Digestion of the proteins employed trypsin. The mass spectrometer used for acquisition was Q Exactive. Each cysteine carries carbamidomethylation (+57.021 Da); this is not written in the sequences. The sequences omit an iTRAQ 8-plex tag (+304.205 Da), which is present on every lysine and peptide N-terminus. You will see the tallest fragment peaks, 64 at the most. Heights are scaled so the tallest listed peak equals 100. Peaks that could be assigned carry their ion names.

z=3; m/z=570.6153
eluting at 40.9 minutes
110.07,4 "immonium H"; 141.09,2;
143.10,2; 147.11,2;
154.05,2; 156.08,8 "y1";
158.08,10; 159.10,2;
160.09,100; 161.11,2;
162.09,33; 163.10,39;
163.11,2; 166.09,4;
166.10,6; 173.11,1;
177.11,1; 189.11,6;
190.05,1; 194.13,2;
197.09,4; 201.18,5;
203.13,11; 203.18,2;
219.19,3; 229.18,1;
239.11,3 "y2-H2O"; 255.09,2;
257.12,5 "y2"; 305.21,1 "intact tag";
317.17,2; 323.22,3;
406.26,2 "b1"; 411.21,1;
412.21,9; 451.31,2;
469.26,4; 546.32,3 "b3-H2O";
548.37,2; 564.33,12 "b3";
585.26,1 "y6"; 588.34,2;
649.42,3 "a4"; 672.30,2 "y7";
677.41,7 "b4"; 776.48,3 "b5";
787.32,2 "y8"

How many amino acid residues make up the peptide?
The peptide has 14 residues.

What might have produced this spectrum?
TTGIVM[Oxidation]DSGDGVTH
Probability correct: 0.99

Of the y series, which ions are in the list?
y1, y2, y6, y7 and y8.

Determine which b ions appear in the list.
b1, b3, b4 and b5.

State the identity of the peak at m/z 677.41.
The ion b4 gives the peak at m/z 677.41; it corresponds to the first 4 residues (TTGI), charge 1+.